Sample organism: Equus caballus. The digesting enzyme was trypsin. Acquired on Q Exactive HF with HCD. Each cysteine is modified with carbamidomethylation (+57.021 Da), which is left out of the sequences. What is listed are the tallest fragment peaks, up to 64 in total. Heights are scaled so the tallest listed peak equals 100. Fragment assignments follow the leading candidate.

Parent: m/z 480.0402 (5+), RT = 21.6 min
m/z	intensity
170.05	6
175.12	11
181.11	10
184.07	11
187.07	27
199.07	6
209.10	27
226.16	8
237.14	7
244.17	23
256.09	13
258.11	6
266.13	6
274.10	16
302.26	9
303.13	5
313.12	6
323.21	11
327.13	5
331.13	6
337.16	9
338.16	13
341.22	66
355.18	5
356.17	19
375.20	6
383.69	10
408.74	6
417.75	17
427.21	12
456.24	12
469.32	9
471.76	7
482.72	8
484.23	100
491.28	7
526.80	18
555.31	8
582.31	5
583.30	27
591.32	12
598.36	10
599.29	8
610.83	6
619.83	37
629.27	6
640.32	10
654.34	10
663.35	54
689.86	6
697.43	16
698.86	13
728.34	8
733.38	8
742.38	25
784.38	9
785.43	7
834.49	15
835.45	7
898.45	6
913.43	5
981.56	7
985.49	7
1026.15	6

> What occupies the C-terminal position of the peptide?
K (lysine).

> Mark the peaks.
a2 (181.11) | GE internal (187.07) | b2 (209.10) | y2-18 (226.16) | HV internal (237.14) | y2 (244.17) | SGE-18 internal (256.09) | GEA internal (258.11) | SGE internal (274.10) | SASG internal (303.13) | y3-18 (323.21) | GSGE internal (331.13) | b3-18 (338.16) | y3 (341.22) | b8-18(2+) (355.18) | b3 (356.17) | b9-18(2+) (383.69) | y7-18(2+) (408.74) | y7(2+) (417.75) | b4 (427.21) | a5 (456.24) | y4 (469.32) | b5 (484.23) | y8(2+) (491.28) | y9(2+) (526.80) | a6 (555.31) | y10-18(2+) (582.31) | b6 (583.30) | y10(2+) (591.32) | y5 (598.36) | y11-18(2+) (610.83) | y11(2+) (619.83) | b7 (640.32) | y12-18(2+) (654.34) | y12(2+) (663.35) | y13-18(2+) (689.86) | y6 (697.43) | y13(2+) (698.86) | y14-18(2+) (733.38) | y14(2+) (742.38) | b9 (784.38) | y7 (834.49) | b10 (913.43) | y8 (981.56) | y20(2+) (985.49)

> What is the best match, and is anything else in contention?
HAFAGVGSGESASGEAFHVEKPPK - 0.99

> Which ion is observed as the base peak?
m/z 484.23 is identified as b5, representing the first 5 residues (HAFAG), charge 1+.

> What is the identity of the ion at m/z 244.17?
m/z 244.17 = y2; the last 2 residues (PK), charge 1+.

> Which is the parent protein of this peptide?
Alpha-2-HS-glycoprotein (AHSG, A0A5F5Q0V8), residues 314 to 337.